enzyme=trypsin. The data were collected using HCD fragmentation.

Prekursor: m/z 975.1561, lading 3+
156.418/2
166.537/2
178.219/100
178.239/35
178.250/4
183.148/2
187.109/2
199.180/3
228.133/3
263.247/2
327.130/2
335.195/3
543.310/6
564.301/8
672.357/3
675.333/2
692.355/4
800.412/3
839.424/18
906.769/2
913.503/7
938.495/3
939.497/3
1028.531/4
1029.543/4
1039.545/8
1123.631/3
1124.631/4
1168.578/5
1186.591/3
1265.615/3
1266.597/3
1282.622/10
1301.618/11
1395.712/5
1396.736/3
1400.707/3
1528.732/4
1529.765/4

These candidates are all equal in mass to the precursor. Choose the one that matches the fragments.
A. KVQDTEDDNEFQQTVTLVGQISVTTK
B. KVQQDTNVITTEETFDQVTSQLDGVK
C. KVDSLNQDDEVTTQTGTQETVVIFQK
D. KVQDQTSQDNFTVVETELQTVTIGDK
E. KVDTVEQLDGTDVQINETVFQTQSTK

E
Matched b and y ions stand at 0 for A, 1 for B, 1 for C, 0 for D and 18 for E.

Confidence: high
Fragment assignments: [(335.195, "y3"), (543.310, "b5"), (564.301, "y5"), (672.357, "b6"), (675.333, "y6-NH3"), (692.355, "y6"), (800.412, "b7"), (839.424, "y7"), (913.503, "b8"), (938.495, "y8"), (939.497, "y8 isotope"), (1028.531, "b9"), (1029.543, "b9 isotope"), (1039.545, "y9"), (1168.578, "y10"), (1186.591, "b11"), (1265.615, "y11-NH3"), (1282.622, "y11"), (1301.618, "b12"), (1395.712, "y12"), (1400.707, "b13"), (1528.732, "b14")]